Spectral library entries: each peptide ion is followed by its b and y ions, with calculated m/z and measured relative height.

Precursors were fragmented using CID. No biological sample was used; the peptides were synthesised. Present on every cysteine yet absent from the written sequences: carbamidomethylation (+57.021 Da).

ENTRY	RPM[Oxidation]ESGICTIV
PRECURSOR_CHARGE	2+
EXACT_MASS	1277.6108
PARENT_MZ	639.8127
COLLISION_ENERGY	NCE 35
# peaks
231.170:1 y2
254.161:1 b2
332.218:1 y3
337.650:1 b6++
394.192:1 b7++
401.197:1 b3
474.207:1 b8++
492.249:4 y4
524.731:22 b9++
530.239:1 b4
581.273:100 b10++
605.333:1 y5
617.271:1 b5
662.354:1 y6
674.293:1 b6
749.386:1 y7
787.377:6 b7
878.429:1 y8
947.407:5 b8
1025.464:1 y9
1048.455:12 b9
1122.517:1 y10
1161.539:1 b10
$$$$

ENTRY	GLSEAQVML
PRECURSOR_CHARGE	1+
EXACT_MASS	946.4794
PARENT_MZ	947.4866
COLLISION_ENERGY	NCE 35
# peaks
362.211:1 y3
387.187:3 b4
458.225:4 b5
490.269:6 y4
561.307:4 y5
586.283:10 b6
685.352:100 b7
690.349:2 y6
777.381:4 y7
816.392:90 b8
$$$$

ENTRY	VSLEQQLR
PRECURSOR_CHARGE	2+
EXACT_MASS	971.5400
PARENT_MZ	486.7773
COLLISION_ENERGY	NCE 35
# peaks
175.119:12 y1
187.108:13 b2
272.664:2 y4++
288.203:17 y2
300.192:3 b3
337.185:2 y5++
393.727:100 y6++
416.262:24 y3
429.234:18 b4
437.243:27 y7++
544.320:71 y4
557.293:7 b5
673.363:67 y5
685.352:7 b6
786.447:59 y6
798.436:12 b7
873.479:23 y7
$$$$

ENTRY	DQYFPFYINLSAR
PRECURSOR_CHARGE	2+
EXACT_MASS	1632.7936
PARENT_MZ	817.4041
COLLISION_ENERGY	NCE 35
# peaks
244.093:6 b2
246.156:1 y2
333.188:2 y3
407.156:24 b3
446.272:1 y4
492.269:1 y8++
540.795:4 y9++
554.225:18 b4
560.315:8 y5
614.330:6 y10++
651.277:1 b5
673.399:7 y6
695.861:4 y11++
759.891:1 y12++
798.346:2 b6
836.462:4 y7
961.409:5 b7
983.531:2 y8
1074.493:5 b8
1080.584:100 y9
1188.536:1 b9
1227.652:15 y10
1301.620:3 b10
1388.652:1 b11
1390.715:6 y11
1459.689:1 b12
$$$$

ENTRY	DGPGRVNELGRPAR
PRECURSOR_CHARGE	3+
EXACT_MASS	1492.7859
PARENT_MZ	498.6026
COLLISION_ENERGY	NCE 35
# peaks
172.108:1 y3++
173.056:1 b2
175.119:6 y1
242.119:1 b5++
246.156:1 y2
250.159:1 y4++
270.108:1 b3
278.669:2 y5++
291.653:1 b6++
327.130:4 b4
335.211:100 y6++
343.209:14 y3
348.675:1 b7++
399.733:2 y7++
413.196:3 b8++
456.754:7 y8++
469.738:2 b9++
483.231:3 b5
506.288:17 y9++
556.331:2 y5
576.299:9 b11++
582.299:3 b6
584.339:1 y10++
612.850:3 y11++
624.826:1 b12++
660.344:13 b13++
661.376:3 y12++
669.415:5 y6
689.887:1 y13++
696.342:2 b7
798.458:1 y7
825.385:18 b8
938.469:1 b9
995.490:1 b10
$$$$

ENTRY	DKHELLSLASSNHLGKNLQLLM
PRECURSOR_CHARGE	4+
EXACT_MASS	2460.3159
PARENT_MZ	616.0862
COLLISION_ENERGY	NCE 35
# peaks
191.098:1 b3++
208.443:1 b5+++
244.129:3 b2
246.138:1 b6+++
255.619:1 b4++
263.142:10 y2
312.161:5 b5++
365.533:1 b10+++
368.703:30 b6++
376.226:3 y3
381.188:4 b3
394.544:2 b11+++
412.219:15 b7++
430.257:1 y7++
458.768:1 y8++
468.761:37 b8++
478.244:29 b13+++
485.598:1 y13+++
504.280:41 b9++
504.285:41 y4
509.277:1 y14+++
510.231:8 b4
515.939:20 b14+++
534.946:4 b15+++
547.796:13 b10++
577.644:3 b16+++
583.839:7 y10++
591.312:4 b11++
623.315:9 b5
640.861:4 y11++
648.333:8 b12++
651.371:1 y18+++
653.353:24 b18+++
684.377:19 y12++
694.386:2 y19+++
696.039:24 b19+++
716.863:17 b13++
727.893:63 y13++
731.412:2 y6
733.734:78 b20+++
736.399:23 b6
740.072:7 y20+++
763.411:100 y14++
773.405:9 b14++
782.770:1 y21+++
801.915:9 b15++
819.953:24 y15++
823.431:9 b7
859.507:3 y7
863.469:48 y16++
865.963:3 b16++
916.528:18 y8
920.011:5 y17++
922.984:3 b17++
936.515:4 b8
976.554:1 y18++
979.526:6 b18++
1007.552:2 b9
1029.613:4 y9
1041.075:1 y19++
1094.584:1 b10
1109.604:1 y20++
1166.671:1 y10
1173.652:1 y21++
1181.616:1 b11
1295.659:1 b12
$$$$

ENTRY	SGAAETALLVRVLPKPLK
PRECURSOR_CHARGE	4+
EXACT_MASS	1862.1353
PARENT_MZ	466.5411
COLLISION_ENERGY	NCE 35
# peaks
145.061:6 b2
147.113:1 y1
162.453:1 y4+++
179.128:1 y3++
194.804:1 y5+++
216.098:10 b3
232.499:1 y6+++
243.176:1 y4++
260.197:1 y2
265.521:1 y7+++
287.135:4 b4
291.702:1 y5++
317.555:1 y8+++
348.244:1 y6++
350.578:1 y9+++
357.250:2 y3
388.273:3 y10+++
416.178:3 b5
425.967:7 y11+++
449.646:10 y12+++
475.829:1 y8++
483.329:14 y13+++
485.345:2 y4
517.225:2 b6
525.363:7 y9++
526.343:35 y14+++
535.304:3 b11++
535.323:3 b16+++
550.022:100 y15+++
573.017:3 b17+++
573.701:74 y16+++
582.397:19 y5
584.838:5 b12++
588.262:2 b7
592.708:23 y17+++
638.447:13 y11++
641.380:1 b13++
673.966:7 y12++
695.481:1 y6
701.346:1 b8
724.490:19 y13++
789.011:9 y14++
794.550:1 y7
802.480:1 b16++
814.430:1 b9
824.530:2 y15++
888.559:1 y17++
950.651:1 y8
1049.719:1 y9
1069.600:1 b11
1168.668:1 b12
$$$$

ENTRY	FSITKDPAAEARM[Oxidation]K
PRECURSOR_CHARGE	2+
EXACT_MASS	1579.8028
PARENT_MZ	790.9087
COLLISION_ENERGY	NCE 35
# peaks
235.108:1 b2
294.148:1 y2
348.192:1 b3
395.211:1 b7++
445.232:1 y8++
449.239:6 b4
450.249:2 y3
466.248:1 b9++
502.745:2 y9++
521.286:9 y4
566.288:1 b11++
566.793:3 y10++
577.334:7 b5
617.316:5 y11++
644.338:4 b12++
650.329:3 y5
673.858:3 y12++
692.361:71 b6
717.375:8 y13++
717.856:8 b13++
721.366:2 y6
860.451:2 b8
889.456:100 y8
931.488:3 b9
1004.483:28 y9
1060.531:9 b10
1131.568:1 b11
1132.578:6 y10
1233.626:3 y11
1287.669:1 b12
1346.710:1 y12
1433.742:1 y13
1434.705:1 b13
$$$$

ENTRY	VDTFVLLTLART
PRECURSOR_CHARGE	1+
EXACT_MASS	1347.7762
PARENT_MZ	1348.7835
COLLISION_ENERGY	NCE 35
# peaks
460.288:3 y4
463.219:2 b4
561.336:4 y5
562.287:3 b5
674.420:6 y6
675.371:11 b6
787.504:2 y7
788.455:8 b7
886.572:6 y8
889.503:3 b8
1002.587:1 b9
1033.641:10 y9
1073.624:14 b10
1134.688:100 y10
1229.725:8 b11
1249.715:11 y11
$$$$

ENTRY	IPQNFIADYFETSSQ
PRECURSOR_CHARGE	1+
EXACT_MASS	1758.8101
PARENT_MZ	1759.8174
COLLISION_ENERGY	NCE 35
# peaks
600.314:34 b5
698.299:6 y6
713.398:29 b6
784.435:28 b7
861.362:7 y7
899.462:100 b8
976.389:4 y8
1047.427:16 y9
1062.526:38 b9
1160.511:15 y10
1209.594:44 b10
1307.579:13 y11
1338.636:91 b11
1421.622:58 y12
1439.684:38 b12
1526.716:21 b13
1549.681:21 y13
1613.748:20 b14
1646.733:55 y14
$$$$

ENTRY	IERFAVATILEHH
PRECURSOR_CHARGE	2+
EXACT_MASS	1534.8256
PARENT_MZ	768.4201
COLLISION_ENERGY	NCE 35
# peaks
243.134:4 b2
293.136:5 y2
375.201:1 y6++
394.227:1 b7++
399.235:6 b3
422.178:7 y3
444.751:3 b8++
460.253:1 y8++
501.293:4 b9++
535.262:11 y4
546.303:2 b4
557.835:3 b10++
569.306:3 y10++
617.341:6 b5
622.356:6 b11++
647.357:26 y11++
648.346:7 y5
690.885:90 b12++
716.409:17 b6
749.394:13 y6
787.446:8 b7
820.431:12 y7
888.494:9 b8
919.500:4 y8
990.537:2 y9
1001.578:31 b9
1114.662:29 b10
1137.605:6 y10
1243.704:100 b11
1293.706:2 y11
1380.763:59 b12
1422.749:1 y12
$$$$